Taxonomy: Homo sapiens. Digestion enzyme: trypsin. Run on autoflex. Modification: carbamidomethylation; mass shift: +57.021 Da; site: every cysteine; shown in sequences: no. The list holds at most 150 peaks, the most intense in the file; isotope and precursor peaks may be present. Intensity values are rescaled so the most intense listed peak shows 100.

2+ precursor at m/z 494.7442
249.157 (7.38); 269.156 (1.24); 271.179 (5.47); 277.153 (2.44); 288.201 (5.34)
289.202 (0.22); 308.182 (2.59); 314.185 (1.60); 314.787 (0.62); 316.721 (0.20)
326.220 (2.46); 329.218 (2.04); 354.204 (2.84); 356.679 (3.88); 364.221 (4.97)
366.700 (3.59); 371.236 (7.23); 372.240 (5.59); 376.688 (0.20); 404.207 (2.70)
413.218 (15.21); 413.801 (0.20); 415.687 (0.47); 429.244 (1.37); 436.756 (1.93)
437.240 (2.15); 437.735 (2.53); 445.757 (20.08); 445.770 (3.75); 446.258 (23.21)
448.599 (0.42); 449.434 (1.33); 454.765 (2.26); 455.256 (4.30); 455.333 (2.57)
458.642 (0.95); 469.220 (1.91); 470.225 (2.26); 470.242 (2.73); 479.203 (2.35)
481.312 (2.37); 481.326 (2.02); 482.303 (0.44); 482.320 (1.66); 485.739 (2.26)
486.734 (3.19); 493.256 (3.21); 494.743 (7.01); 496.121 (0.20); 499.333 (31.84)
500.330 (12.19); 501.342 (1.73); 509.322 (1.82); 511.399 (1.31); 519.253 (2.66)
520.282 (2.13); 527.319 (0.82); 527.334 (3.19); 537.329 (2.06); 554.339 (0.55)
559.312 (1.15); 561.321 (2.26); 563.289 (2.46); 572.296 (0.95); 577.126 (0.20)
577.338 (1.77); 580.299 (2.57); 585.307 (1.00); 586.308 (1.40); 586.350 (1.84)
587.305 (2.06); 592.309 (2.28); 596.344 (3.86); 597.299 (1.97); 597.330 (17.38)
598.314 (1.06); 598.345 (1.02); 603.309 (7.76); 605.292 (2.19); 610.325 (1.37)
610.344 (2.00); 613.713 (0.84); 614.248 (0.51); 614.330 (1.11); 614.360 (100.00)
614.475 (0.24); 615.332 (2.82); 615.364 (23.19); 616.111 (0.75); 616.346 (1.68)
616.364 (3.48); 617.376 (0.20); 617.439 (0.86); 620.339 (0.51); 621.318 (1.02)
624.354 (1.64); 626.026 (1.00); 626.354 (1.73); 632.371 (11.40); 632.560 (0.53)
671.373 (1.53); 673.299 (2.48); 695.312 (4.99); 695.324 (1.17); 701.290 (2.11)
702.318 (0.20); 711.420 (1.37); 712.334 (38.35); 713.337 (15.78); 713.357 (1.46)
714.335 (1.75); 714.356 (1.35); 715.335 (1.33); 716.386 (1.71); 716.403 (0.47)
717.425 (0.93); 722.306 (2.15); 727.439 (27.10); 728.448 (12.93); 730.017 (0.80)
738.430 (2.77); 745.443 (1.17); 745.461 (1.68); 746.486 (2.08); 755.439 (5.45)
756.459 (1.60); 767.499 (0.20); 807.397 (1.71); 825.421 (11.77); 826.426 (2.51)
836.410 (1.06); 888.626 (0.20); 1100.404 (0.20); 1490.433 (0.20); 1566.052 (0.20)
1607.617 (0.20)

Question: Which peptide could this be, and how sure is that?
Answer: YIDKT[Phospho]IR [very high]

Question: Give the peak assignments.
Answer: {"288.20": "y2", "469.22": "y3", "712.33": "y5", "356.68": "y5++", "825.42": "y6", "413.22": "y6++", "277.15": "b2", "520.28": "b4", "701.29": "b5", "271.18": "y2-NH3", "371.24": "y3-H3PO4", "499.33": "y4-H3PO4", "614.36": "y5-H3PO4", "695.31": "y5-NH3", "727.44": "y6-H3PO4", "807.40": "y6-H2O", "364.22": "y6-H3PO4++", "404.21": "y6-H2O++", "603.31": "b5-H3PO4", "716.39": "b6-H3PO4", "249.16": "a2", "673.30": "a5", "445.76": "prec-H3PO4++", "485.74": "prec-H2O++", "494.74": "prec++", "289.20": "y2 isotope", "615.36": "y5-H3PO4 isotope", "616.36": "y5-H3PO4 2nd isotope", "713.34": "y5 isotope", "714.34": "y5 2nd isotope", "715.34": "y5 3rd isotope", "728.45": "y6-H3PO4 isotope", "826.43": "y6 isotope"}